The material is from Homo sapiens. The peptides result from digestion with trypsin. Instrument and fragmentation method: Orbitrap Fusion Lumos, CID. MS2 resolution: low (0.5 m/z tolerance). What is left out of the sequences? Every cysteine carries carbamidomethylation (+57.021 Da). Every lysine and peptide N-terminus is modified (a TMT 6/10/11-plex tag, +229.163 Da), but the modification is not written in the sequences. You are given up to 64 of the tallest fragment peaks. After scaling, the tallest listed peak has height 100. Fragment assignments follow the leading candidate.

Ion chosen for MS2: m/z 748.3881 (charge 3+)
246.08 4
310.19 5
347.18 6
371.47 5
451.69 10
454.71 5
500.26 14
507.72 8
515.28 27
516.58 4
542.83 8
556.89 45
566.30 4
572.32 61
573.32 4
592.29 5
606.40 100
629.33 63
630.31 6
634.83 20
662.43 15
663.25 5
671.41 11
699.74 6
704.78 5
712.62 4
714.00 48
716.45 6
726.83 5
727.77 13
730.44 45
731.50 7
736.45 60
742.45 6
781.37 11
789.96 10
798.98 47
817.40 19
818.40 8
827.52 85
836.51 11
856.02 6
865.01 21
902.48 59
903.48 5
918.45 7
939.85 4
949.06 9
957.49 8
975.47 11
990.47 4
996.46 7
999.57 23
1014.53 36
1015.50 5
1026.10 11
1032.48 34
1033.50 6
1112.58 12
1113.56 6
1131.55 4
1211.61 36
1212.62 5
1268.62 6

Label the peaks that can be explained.
246.08 y2; 347.18 y3; 451.69 b6^2 or y10-NH3^2; 500.26 b7^2; 507.72 y12-H2O^2; 515.28 y5; 556.89 b8^2; 566.30 y13^2; 572.32 y6; 573.32 y6 isotope; 606.40 b9^2; 629.33 y7 or b4; 634.83 b10^2; 662.43 y15-H2O^2; 671.41 y15^2; 714.00 b12^2; 730.44 y8; 731.50 y8 isotope; 742.45 b5; 798.98 b14-H2O^2 or y17-H2O^2; 817.40 y9; 818.40 y9 isotope; 827.52 b15-H2O^2; 836.51 b15^2; 856.02 b16-H2O^2; 865.01 b16^2; 902.48 b6; 903.48 b6 isotope; 918.45 y10; 949.06 b18^2; 957.49 y11-H2O; 975.47 y11; 990.47 b19-H2O^2; 999.57 b7 or b19^2; 1026.10 b20-H2O^2; 1032.48 y12; 1033.50 y12 isotope; 1112.58 b8; 1131.55 y13; 1211.61 b9; 1212.62 b9 isotope; 1268.62 b10

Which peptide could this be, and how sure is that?
PACALCPLVGGTSTGGPATAR
P(correct): 0.99

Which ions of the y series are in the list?
y2, y3, y5, y6, y8, y9, y10, y11, y12, y13 and y15.

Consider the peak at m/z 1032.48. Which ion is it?
m/z 1032.48 represents y12, namely the last 12 residues (GGTSTGGPATAR), charge 1+.